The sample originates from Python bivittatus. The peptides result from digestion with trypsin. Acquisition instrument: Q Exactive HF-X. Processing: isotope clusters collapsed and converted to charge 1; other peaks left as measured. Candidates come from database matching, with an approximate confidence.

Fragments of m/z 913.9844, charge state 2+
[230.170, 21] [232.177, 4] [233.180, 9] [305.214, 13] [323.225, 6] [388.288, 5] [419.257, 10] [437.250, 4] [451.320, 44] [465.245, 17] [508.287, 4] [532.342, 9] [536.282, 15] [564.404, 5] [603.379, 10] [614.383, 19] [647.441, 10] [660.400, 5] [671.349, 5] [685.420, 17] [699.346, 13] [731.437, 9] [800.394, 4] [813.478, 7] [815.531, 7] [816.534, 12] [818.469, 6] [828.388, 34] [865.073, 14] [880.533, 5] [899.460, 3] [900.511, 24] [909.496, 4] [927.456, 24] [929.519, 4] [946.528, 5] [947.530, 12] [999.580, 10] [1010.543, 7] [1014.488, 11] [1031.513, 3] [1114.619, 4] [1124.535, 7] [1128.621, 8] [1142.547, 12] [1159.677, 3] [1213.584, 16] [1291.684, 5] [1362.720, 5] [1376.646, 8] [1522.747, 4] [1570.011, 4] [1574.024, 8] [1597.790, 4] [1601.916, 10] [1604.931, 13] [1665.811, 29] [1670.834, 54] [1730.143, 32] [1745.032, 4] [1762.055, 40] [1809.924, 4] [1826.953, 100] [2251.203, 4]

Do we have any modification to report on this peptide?
Yes, list a TMTpro tag on the N-terminus, carbamidomethylation on C1 and a TMTpro tag on K10.

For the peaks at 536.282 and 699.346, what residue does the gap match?
Taking the difference yields 163.064, in agreement with tyrosine (Y), residue mass 163.063.

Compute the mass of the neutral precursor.
Multiplying (m/z − 1.00728) by 2 gives a neutral mass of 1825.954 Da.

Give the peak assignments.
p+ 1826.953
y1+ 451.320
b4+ 828.388
y5+ 900.511
b5+ 927.456
y2+ 614.383
b1+ 465.245
y3+ 685.420
b8+ 1213.584
b2+ 536.282
tag ion 305.214
b3+ 699.346
b7+ 1142.547
b6+ 1014.488
y6+ 999.580
b9+ 1376.646
y7+ 1128.621
y4+ 813.478
b7-H2O+ 1124.535
y8+ 1291.684
a3+ 671.349
y9+ 1362.720
a1+ 437.250
a2+ 508.287
a4+ 800.394
a5+ 899.460

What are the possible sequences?
[TMTpro]-C[Carbamidomethyl]AYEVSQAYK[TMTpro]
Certainty: near certain

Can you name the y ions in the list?
y1, y2, y3, y4, y5, y6, y7, y8 and y9.

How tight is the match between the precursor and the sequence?
Since the calculated m/z is 913.9838, the error works out to +0.7 ppm.

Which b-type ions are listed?
b1, b2, b3, b4, b5, b6, b7, b8 and b9.

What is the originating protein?
Syntaxin-binding protein 3-like (LOC103059582, A0A9F2R2Z1), residues 240 to 249.